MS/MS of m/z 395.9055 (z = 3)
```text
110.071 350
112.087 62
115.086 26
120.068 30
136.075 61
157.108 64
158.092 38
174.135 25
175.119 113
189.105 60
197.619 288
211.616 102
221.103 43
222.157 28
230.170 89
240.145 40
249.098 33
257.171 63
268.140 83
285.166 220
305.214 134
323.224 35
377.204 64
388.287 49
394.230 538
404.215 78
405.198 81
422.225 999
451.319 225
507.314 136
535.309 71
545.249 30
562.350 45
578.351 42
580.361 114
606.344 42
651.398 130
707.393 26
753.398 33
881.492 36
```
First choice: RQHIAEK(tmtpro)
Match confidence: secure, 98%
PTMs: a TMTpro tag on K7
Theoretical neutral mass: 1184.6950 Da
Error: -0.3 ppm
Intensity explained: 74%
Backbone bonds with an ion: 5 of 6
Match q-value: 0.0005
Organism: Mus musculus
Neutral mass: 1184.695 Da
Stretches of unproven order: R1-Q2
Fragment ions: 451.319 -> y1 | 580.361 -> y2 | 651.398 -> y3 | 285.166 -> b2 | 422.225 -> b3 | 211.616 -> b3 2+ | 535.309 -> b4 | 606.344 -> b5 | 562.350 -> y2-H2O | 268.140 -> b2-NH3 | 404.215 -> b3-H2O | 405.198 -> b3-NH3 | 257.171 -> a2 | 394.230 -> a3 | 507.314 -> a4 | 578.351 -> a5 | 110.071 -> H immonium | 112.087 -> R-NH3 immonium | 305.214 -> intact tag

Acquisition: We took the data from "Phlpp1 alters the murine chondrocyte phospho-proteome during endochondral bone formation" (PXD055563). Sample organism: Mus musculus. Recorded for this sample: material: chondrocytes; extract: total protein (unenriched); fraction: 11. The digestion used trypsin. Mass spectrometer: Orbitrap Fusion Lumos.